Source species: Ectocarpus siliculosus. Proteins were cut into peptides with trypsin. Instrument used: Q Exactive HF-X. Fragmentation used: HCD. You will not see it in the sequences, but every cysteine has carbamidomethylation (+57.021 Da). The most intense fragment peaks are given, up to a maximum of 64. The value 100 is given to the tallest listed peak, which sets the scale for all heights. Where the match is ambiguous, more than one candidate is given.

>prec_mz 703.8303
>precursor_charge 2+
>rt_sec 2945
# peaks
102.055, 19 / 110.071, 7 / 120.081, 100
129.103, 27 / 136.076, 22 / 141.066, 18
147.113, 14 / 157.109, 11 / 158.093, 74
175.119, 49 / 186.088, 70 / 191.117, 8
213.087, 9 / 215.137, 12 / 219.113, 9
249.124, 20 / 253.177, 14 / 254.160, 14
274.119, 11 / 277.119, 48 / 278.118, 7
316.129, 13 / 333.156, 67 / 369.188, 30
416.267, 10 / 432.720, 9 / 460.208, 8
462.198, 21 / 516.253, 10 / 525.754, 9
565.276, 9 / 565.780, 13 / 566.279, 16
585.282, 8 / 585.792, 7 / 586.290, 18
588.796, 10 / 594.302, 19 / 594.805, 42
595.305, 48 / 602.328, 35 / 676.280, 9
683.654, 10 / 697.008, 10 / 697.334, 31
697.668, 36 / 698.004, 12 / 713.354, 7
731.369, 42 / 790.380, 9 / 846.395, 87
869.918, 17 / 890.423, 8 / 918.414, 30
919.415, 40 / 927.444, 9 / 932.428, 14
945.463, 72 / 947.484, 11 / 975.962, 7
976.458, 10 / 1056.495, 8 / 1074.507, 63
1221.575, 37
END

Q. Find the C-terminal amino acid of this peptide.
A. R = arginine.

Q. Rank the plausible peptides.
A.
1. NAFEVDEGEQIR	0.99

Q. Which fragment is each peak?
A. [(102.055, "imm E"), (120.081, "imm F"), (157.109, "y1-18"), (158.093, "a2"), (175.119, "y1"), (186.088, "b2"), (191.117, "int. AF-28"), (219.113, "int. AF"), (249.124, "int. FE-28"), (277.119, "int. FE"), (316.129, "b3-17"), (333.156, "b3"), (462.198, "b4"), (602.328, "y5"), (713.354, "y6-18"), (731.369, "y6"), (846.395, "y7"), (945.463, "y8"), (1056.495, "y9-18"), (1074.507, "y9"), (1221.575, "y10")]

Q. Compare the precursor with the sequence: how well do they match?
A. The error is -0.9 ppm relative to the theoretical m/z of 703.8310.